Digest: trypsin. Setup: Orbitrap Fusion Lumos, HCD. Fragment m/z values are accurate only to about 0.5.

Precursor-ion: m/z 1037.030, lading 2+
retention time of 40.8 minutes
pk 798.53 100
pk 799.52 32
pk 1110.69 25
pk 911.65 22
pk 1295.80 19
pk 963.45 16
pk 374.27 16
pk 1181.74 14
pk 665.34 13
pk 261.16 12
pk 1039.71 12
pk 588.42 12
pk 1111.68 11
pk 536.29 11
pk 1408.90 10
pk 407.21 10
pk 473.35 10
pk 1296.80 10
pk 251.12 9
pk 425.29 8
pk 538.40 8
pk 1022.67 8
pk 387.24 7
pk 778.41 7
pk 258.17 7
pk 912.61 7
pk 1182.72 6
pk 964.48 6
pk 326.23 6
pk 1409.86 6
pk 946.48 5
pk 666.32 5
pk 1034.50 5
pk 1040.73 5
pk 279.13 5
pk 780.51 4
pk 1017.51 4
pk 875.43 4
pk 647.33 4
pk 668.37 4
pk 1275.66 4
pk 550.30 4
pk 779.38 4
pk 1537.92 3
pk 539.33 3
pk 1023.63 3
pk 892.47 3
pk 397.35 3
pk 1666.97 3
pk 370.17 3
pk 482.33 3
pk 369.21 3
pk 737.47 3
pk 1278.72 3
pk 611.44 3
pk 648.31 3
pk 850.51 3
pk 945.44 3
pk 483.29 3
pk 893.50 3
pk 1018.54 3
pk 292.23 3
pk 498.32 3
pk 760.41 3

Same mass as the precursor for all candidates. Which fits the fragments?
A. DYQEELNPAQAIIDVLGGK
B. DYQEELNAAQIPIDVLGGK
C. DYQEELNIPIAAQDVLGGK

The answer is B.

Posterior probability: 99%
Ion assignments: y4 374.27 | y5 473.35 | y6 588.42 | y8 798.53 | y9 911.65 | y10 1039.71 | y11 1110.69 | y12 1181.74 | y13 1295.80 | y14 1408.90 | y15 1537.92 | y16 1666.97 | b2 279.13 | b3 407.21 | b4 536.29 | b5 665.34 | b6 778.41 | b7 892.47 | b8 963.45 | b9 1034.50 | b11 1275.66 | y8-H2O 780.51 | y10-NH3 1022.67 | y13-NH3 1278.72 | b5-H2O 647.33 | b6-H2O 760.41 | b7-NH3 875.43 | b8-H2O 945.44 | b8-NH3 946.48 | b9-NH3 1017.51 | a2 251.12 | b2-H2O or y3 261.16 | b5 isotope 666.32 | b6 isotope 779.38 | y8 isotope 799.52 | y9 isotope 912.61 | b8 isotope 964.48 | b9-NH3 isotope 1018.54 | y10-NH3 isotope 1023.63 | y10 isotope 1040.73 | y11 isotope 1111.68 | y12 isotope 1182.72 | y13 isotope 1296.80 | y14 isotope 1409.86